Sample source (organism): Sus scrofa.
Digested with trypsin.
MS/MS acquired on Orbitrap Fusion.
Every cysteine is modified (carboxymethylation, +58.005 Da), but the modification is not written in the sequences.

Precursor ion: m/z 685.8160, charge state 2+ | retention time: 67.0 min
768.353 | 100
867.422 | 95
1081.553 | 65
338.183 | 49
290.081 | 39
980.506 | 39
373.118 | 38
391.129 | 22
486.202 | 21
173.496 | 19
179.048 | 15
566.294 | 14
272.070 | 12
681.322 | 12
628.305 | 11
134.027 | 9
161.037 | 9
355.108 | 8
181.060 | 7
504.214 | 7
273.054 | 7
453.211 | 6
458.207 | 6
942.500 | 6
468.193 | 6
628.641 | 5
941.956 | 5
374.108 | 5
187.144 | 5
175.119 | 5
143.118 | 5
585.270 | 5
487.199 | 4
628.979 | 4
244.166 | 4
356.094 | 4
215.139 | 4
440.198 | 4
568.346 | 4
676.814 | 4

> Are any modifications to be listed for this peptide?
No.

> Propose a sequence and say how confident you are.
CQTLVSDIDYR (0.99)

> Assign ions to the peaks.
768.353 y6 | 867.422 y7 | 1081.553 y9 | 338.183 y2 | 290.081 b2 | 980.506 y8 | 373.118 b3-18 | 391.129 b3 | 486.202 b4-18 | 566.294 y4 | 272.070 b2-18 | 681.322 y5 | 134.027 a1 | 504.214 b4 | 273.054 b2-17 | 453.211 y3 | 187.144 internal-TL-28 | 175.119 y1 | 585.270 b5-18 | 215.139 internal-TL | 676.814 precursor-18^2+